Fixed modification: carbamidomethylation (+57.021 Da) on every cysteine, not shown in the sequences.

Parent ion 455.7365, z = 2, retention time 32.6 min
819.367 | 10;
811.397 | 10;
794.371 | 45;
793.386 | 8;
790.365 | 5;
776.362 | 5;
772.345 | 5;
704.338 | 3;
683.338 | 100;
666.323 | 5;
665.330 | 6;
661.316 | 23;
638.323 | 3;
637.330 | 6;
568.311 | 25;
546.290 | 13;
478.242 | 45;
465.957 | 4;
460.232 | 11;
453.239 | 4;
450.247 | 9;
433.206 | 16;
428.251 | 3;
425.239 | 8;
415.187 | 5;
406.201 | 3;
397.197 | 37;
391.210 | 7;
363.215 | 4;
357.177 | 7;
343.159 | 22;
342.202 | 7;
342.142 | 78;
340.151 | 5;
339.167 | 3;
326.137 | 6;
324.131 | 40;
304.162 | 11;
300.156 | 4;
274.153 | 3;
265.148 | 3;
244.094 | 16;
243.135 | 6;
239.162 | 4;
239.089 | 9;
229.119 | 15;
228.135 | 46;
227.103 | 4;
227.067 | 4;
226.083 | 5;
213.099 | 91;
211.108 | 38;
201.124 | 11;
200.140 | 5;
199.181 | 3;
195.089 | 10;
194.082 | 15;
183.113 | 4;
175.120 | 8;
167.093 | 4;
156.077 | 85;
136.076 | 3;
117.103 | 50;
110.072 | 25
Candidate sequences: {"VQDLIEGH": "almost certain"}
Mods: none
Chemical formula: C39H63N11O14
Bonds covered: 6 of 7
Protein: Gem-associated protein 6 (GEMIN6, Q8WXD5)
Protein's organism: Homo sapiens
Precursor neutral mass: 909.458 Da
Fragment matches:
110.072 imm(H)
156.077 y1
195.089 y2-H2O
200.140 a2
201.124 DL-CO internal
211.108 b2-NH3
213.099 y2
228.135 b2
229.119 DL internal
243.135 IE internal
244.094 QD internal
300.156 IEG internal
324.131 y3-H2O
326.137 b3-NH3
342.142 y3
342.202 DLI internal
343.159 b3
357.177 QDL internal
397.197 y7-H2O²⁺
406.201 y7²⁺
568.311 y5
665.330 y6-H2O
683.338 y6
793.386 y7-H2O
794.371 y7-NH3
811.397 y7

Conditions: The sample was prepared from Homo sapiens. Fragment ions were generated by HCD.